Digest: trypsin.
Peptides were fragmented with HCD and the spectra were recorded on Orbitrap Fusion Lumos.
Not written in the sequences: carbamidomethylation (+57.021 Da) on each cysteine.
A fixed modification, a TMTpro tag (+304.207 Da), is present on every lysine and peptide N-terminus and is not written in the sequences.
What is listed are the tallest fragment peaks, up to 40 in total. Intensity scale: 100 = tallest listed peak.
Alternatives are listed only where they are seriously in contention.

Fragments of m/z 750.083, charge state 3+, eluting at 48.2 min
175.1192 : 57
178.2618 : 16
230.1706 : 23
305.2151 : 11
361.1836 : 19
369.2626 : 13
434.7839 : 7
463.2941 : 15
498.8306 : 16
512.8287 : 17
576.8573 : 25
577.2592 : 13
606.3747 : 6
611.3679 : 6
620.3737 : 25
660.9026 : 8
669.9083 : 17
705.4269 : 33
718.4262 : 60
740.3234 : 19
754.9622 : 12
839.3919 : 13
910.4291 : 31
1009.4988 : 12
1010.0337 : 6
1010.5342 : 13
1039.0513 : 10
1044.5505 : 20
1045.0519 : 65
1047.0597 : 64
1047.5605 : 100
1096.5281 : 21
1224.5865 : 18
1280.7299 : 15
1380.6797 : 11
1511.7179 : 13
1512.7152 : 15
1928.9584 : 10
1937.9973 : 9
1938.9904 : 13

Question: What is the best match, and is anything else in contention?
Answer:
1) KMGVQSVAVYSEADR	confident

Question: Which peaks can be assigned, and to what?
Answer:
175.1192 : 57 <y1>
178.2618 : 16 <?>
230.1706 : 23 <?>
305.2151 : 11 <intact tag>
361.1836 : 19 <y3>
369.2626 : 13 <b1²⁺>
434.7839 : 7 <b2²⁺>
463.2941 : 15 <b3²⁺>
498.8306 : 16 <?>
512.8287 : 17 <b4²⁺>
576.8573 : 25 <b5²⁺>
577.2592 : 13 <y5>
606.3747 : 6 <?>
611.3679 : 6 <b6-H2O²⁺>
620.3737 : 25 <b6²⁺>
660.9026 : 8 <b7-H2O²⁺>
669.9083 : 17 <b7²⁺>
705.4269 : 33 <b8²⁺>
718.4262 : 60 <?>
740.3234 : 19 <y6>
754.9622 : 12 <b9²⁺>
839.3919 : 13 <y7>
910.4291 : 31 <y8>
1009.4988 : 12 <y9>
1010.0337 : 6 <?>
1010.5342 : 13 <?>
1039.0513 : 10 <?>
1044.5505 : 20 <?>
1045.0519 : 65 <?>
1047.0597 : 64 <?>
1047.5605 : 100 <?>
1096.5281 : 21 <y10>
1224.5865 : 18 <y11>
1280.7299 : 15 <?>
1380.6797 : 11 <y13>
1511.7179 : 13 <y14>
1512.7152 : 15 <y14 iso1>
1928.9584 : 10 <?>
1937.9973 : 9 <?>
1938.9904 : 13 <?>